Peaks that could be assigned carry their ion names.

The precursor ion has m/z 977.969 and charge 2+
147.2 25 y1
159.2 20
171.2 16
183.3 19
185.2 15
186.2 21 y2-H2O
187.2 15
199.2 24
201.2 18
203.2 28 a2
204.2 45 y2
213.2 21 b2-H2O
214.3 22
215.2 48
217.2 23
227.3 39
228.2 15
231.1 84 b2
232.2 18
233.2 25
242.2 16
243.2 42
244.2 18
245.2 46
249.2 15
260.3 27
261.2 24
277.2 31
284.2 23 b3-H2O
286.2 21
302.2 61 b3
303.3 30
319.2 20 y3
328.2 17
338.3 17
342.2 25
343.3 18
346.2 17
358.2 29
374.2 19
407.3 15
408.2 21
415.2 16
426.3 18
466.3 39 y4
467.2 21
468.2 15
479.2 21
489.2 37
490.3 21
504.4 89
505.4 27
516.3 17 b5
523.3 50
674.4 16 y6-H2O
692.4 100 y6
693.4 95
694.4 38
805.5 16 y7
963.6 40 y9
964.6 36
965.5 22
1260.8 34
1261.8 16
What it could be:
* TEAVDEYAISALPEFDGK, almost certain, 99%
Modifications: none | Calculated monoisotopic mass: 1953.9208 Da | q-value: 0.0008 | Source protein: Heat shock protein 83 (412150, A0A7M7R608) | Location: 574-591 | Specificity: one end was not made by the enzyme

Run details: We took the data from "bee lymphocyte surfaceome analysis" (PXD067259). Sample source (organism): Apis mellifera. Protease used: trypsin. The peptide ions were fragmented by HCD; the mass spectrometer was Orbitrap Exploris 240. Fragment m/z values are accurate only to about 0.5.